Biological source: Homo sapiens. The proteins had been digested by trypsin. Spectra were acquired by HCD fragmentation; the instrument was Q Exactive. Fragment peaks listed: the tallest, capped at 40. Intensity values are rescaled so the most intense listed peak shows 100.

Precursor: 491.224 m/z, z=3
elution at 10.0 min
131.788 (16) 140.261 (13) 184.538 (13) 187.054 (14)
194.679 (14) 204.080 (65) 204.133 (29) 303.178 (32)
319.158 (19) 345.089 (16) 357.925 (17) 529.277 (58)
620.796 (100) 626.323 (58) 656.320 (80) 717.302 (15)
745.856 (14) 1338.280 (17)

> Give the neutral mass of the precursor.
1470.650 Da; that is (m/z − 1.00728) times 3.

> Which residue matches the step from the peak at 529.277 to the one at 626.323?
They sit 97.046 apart, and that matches proline (P) (residue mass 97.053).

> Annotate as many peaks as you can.
303.178 [y2 +QR]; 529.277 [y4 +PE]; 626.323 [y5 +P]; 620.796 [y10(2+)]; 656.320 [y11(2+) +A]; 717.302 [b6]; 204.080 [a2]

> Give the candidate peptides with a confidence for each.
C[Carbamidomethyl]AAEREEPPEQR
Confidence: firm, 99%

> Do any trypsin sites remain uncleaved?
The chain stayed uncut after R5, which makes 1.

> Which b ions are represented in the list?
b6.

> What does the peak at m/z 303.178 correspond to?
That peak, m/z 303.178, is y2: the last 2 residues (QR), charge 1+.